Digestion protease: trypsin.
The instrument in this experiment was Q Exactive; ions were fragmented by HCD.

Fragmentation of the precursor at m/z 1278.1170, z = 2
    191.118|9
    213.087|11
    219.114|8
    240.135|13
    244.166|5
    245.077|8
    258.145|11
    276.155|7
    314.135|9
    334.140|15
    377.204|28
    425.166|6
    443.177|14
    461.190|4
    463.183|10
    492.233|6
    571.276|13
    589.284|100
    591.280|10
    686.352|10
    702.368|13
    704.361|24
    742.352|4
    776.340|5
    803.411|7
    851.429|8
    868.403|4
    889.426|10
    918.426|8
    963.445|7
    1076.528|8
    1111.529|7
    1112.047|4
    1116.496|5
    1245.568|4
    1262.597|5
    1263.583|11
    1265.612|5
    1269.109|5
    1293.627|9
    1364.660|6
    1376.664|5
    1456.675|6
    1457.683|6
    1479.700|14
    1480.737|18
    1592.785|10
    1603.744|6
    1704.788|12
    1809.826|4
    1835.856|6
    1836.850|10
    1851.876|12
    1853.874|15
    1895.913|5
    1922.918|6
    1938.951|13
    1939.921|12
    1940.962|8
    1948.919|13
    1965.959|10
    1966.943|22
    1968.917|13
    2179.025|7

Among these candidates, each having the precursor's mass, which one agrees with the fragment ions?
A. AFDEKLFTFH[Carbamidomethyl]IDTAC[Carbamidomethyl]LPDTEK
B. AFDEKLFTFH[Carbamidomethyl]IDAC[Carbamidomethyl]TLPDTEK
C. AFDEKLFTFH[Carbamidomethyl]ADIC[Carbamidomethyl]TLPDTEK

C fits best. The counts of b and y ions that match are 21 for A, 24 for B and 27 for C.

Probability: 90%
Interpreted peaks:
191.118 → a2
213.087 → int PD
219.114 → b2
245.077 → int DE
258.145 → y2-H2O
276.155 → y2
314.135 → int PDT
334.140 → b3
377.204 → y3
443.177 → int PDTE
463.183 → b4
492.233 → y4
571.276 → y5-H2O
589.284 → y5
591.280 → b5
686.352 → b6-H2O
702.368 → y6
704.361 → b6
803.411 → y7
851.429 → b7
868.403 → b14-NH3^2
918.426 → b15-H2O^2
963.445 → y8
1076.528 → y9
1111.529 → y18^2
1245.568 → y11-NH3
1262.597 → y11
1269.109 → p-H2O^2
1293.627 → b10
1364.660 → b11
1456.675 → y12
1457.683 → y12 isotope
1479.700 → b12
1592.785 → b13
1603.744 → y13
1704.788 → y14
1835.856 → b15-H2O
1836.850 → b15-NH3
1851.876 → y15
1853.874 → b15
1938.951 → a16
1948.919 → b16-H2O
1966.943 → b16
2179.025 → b18